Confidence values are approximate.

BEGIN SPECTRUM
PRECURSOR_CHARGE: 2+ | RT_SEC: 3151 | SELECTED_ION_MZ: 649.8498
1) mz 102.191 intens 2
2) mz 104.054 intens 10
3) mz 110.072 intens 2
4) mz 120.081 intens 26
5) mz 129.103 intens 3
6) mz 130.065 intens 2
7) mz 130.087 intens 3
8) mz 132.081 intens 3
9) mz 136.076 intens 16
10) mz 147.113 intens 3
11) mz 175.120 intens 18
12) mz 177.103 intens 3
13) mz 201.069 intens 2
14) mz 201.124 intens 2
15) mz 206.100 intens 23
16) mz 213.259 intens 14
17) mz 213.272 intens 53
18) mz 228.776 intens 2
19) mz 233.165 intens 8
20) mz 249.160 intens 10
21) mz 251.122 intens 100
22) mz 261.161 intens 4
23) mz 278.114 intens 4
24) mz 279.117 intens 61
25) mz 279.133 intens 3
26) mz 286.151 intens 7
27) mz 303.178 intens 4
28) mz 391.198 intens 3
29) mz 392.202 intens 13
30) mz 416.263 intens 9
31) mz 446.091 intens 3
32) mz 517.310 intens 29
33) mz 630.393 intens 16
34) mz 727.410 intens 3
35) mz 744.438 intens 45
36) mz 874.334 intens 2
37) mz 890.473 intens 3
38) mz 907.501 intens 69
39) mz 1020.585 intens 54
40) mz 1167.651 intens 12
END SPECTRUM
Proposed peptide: MFLYNITLQR - 50% or MFLYNLTLQR - 50%
The sequence fits with Ile and with Leu.
Precursor neutral mass: 1297.685 Da
What each peak is under the best match:
m/z 104.054: immonium M
m/z 120.081: immonium F
m/z 136.076: immonium Y
m/z 175.120: y1
m/z 233.165: int FL-CO
m/z 251.122: a2
m/z 261.161: int FL
m/z 278.114: int YN
m/z 279.117: b2
m/z 286.151: y2-NH3
m/z 303.178: y2
m/z 391.198: int LYN
m/z 392.202: b3
m/z 416.263: y3
m/z 517.310: y4
m/z 630.393: y5
m/z 727.410: y6-NH3
m/z 744.438: y6
m/z 890.473: y7-NH3
m/z 907.501: y7
m/z 1020.585: y8
m/z 1167.651: y9

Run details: Antibody cross-linked to CNBr-activated Sepharose 4B, pull-down from membrane or nuclear extracts; target band excised from Coomassie-stained SDS-PAGE, in-gel digested; LC-MS/MS on Q Exactive or LTQ Orbitrap Velos. Recorded for this sample: material: SDS-PAGE gel band of immunoprecipitate; treatment: immunoprecipitation with monoclonal antibody; extract: antibody pull-down, in-gel digest. Protease used: trypsin. Fragmentation type: HCD.